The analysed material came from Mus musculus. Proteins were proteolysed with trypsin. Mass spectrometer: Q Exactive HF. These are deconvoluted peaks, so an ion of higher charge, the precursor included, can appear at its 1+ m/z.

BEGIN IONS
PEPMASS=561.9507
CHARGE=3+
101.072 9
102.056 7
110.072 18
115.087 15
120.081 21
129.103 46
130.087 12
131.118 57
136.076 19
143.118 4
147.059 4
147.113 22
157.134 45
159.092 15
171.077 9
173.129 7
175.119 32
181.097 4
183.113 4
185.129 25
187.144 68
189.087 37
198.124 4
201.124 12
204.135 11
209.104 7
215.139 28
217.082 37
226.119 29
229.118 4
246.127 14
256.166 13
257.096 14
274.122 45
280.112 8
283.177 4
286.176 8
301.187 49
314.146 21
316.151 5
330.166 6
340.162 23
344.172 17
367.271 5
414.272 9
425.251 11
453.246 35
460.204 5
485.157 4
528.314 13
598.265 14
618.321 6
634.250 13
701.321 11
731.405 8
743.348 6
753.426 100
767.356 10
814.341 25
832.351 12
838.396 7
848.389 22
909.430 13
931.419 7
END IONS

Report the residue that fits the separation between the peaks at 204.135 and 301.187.
Difference 97.052, in line with proline (P) (residue mass 97.053).

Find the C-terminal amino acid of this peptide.
Lysine, i.e. K.

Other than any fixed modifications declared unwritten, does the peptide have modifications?
Yes, the peptide is modified: propionamide on C5.

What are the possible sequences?
SEDKC[Propionamide]PTVPQNLPGK
Reliability: fairly high, 90%

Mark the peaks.
immonium Q 101.072
immonium E 102.056
y1-H2O 129.103
y1-NH3 130.087
y1 147.113
a2 189.087
y2 204.135
b2 217.082
y3-H2O 283.177
y3 301.187
internal PQN 340.162
y4 414.272
internal PQNL 453.246
b4 460.204
y5 528.314
b5 634.250
y7 753.426
b7-H2O 814.341
b7 832.351
b8 931.419

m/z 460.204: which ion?
Peak at m/z 460.204, assigned b4: the first 4 residues (SEDK), charge 1+.

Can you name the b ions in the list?
b2, b4, b5, b7 and b8.

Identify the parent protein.
Interferon-stimulated 20 kDa exonuclease-like 2 (Isg20l2, Q3U1G5), residues 179 to 193.

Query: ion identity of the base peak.
That's y7 at m/z 753.426, in other words the last 7 residues (PQNLPGK), charge 1+.